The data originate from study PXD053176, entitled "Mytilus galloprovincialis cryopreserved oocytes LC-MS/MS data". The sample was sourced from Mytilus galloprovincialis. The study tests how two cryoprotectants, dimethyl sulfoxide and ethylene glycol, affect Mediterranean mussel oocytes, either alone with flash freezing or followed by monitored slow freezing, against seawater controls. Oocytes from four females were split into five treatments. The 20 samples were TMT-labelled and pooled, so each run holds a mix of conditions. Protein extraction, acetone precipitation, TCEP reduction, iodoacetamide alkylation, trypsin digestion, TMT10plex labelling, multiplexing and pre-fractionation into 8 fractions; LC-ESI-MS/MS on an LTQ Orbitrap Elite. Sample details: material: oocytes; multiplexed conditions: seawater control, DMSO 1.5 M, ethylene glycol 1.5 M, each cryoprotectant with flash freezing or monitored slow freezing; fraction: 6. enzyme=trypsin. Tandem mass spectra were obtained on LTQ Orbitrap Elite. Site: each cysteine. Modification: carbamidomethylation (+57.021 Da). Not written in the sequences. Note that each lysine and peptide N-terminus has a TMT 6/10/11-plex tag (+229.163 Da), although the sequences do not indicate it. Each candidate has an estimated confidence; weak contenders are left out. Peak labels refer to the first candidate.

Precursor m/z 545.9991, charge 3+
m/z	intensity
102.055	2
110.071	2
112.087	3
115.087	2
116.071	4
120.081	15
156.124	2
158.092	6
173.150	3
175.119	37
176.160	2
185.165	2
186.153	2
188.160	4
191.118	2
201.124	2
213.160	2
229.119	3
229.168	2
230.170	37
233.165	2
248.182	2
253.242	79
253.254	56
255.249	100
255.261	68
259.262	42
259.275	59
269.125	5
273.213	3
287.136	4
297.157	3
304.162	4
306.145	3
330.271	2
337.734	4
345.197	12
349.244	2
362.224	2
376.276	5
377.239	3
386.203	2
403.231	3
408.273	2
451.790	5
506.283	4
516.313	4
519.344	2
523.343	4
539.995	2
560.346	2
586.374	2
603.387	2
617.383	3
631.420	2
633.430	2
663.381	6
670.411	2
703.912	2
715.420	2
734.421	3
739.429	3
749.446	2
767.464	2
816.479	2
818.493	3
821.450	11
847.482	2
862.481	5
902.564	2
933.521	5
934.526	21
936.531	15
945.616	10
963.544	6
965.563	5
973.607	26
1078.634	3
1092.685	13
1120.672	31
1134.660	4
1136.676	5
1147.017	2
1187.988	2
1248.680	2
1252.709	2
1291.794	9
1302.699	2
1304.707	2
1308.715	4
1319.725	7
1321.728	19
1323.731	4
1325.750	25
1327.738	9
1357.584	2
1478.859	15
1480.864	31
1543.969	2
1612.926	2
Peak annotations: 175.119 y1, 304.162 y2, 403.231 y3, 516.313 y4, 663.381 y5, 734.421 y6, 821.450 y7, 934.526 y8, 1291.794 y9, 345.197 b1, 408.273 b3²⁺, 902.564 b4, 451.790 b4²⁺, 973.607 b5, 1120.672 b6, 617.383 b7²⁺, 158.092 y1-NH3, 287.136 y2-NH3, 386.203 y3-NH3, 945.616 a5, 1092.685 a6, 539.995 parent-H2O³⁺, 818.493 parent²⁺, 306.145 SAF internal, 102.055 Imm-E, 112.087 Imm-R-NH3, 120.081 Imm-F, 230.170 tag ion
Assignment: DKLSAFIVER
Chance of being right: 0.99
Could also be: none
Molecular formula: C69[13C]8H128N16[15N]2O20
Precursor error: -0.4 ppm
Share of listed intensity explained: 29%
Backbone bonds with an ion: 9 of 9
Protein: Very long-chain specific acyl-CoA dehydrogenase, mitochondrial (MGAL_10B037094, A0A8B6BWA9)
Position in protein: 113-122
Organism: Mytilus galloprovincialis
Observed mass: 1634.975 Da
Order not fixed by the main ion series: none